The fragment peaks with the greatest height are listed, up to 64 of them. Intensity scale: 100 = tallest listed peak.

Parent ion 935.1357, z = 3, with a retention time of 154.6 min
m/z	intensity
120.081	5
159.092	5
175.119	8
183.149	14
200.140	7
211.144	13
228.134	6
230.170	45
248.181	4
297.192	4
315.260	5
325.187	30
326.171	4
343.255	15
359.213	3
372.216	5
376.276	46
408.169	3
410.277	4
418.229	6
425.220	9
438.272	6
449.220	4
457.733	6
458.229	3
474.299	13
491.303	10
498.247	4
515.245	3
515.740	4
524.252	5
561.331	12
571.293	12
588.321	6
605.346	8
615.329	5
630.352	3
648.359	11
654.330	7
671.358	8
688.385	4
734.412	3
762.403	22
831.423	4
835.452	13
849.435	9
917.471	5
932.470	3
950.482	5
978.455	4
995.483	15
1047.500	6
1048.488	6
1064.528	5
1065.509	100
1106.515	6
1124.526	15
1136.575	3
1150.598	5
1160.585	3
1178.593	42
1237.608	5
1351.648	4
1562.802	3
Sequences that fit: {"(tmt)-LMSSNSTDLPLNIEC(cam)FM(ox)NDK(tmt)": "highly likely, 90%"}
Mods: a TMT 6/10/11-plex tag on the N-terminus, carbamidomethylation on C15, oxidation on M17 and a TMT 6/10/11-plex tag on K20; Calculated monoisotopic mass: 2802.3644 Da; Share of listed intensity explained: 79%; Cleavages seen: 12 of 19; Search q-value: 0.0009; Order not fixed by the main ion series: P10-M17
Explained peaks:
120.08  immonium F
183.15  int(LP-CO)
200.14  int(LN-CO)
211.14  int(LP)
228.13  int(LN)
230.17  intact tag
315.26  a1
325.19  int(PLN)
326.17  int(DLP)
343.26  b1
376.28  y1
438.27  int(LPLN)
474.30  b2
491.30  y2
561.33  b3
588.32  y3-NH3
605.35  y3
630.35  b4-H2O
648.36  b4
688.39  y4-CH4SO
734.41  a5
762.40  b5
831.42  b6-H2O
835.45  y5-CH4SO
849.44  b6
932.47  b7-H2O
950.48  b7
995.48  y6-CH4SO
1047.50  b8-H2O
1048.49  b8-NH3
1065.51  b8
1124.53  y7-CH4SO
1150.60  a9
1160.59  b9-H2O
1178.59  b9
1237.61  y8-CH4SO
1351.65  y9-CH4SO

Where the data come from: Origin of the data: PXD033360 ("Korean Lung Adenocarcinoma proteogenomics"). Sample species: Homo sapiens. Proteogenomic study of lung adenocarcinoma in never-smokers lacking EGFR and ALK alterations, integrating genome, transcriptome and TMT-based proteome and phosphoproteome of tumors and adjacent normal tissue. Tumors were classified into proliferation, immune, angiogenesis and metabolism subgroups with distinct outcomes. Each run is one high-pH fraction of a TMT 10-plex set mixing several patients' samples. Experimental condition: material: lung tissue; clinical group: never-smoker lung adenocarcinoma without EGFR or ALK alteration; extract: tryptic peptides, high-pH reversed-phase fraction, global proteome; fraction: 5. Cleavage enzyme: trypsin. Fragmentation: HCD; instrument: Q Exactive.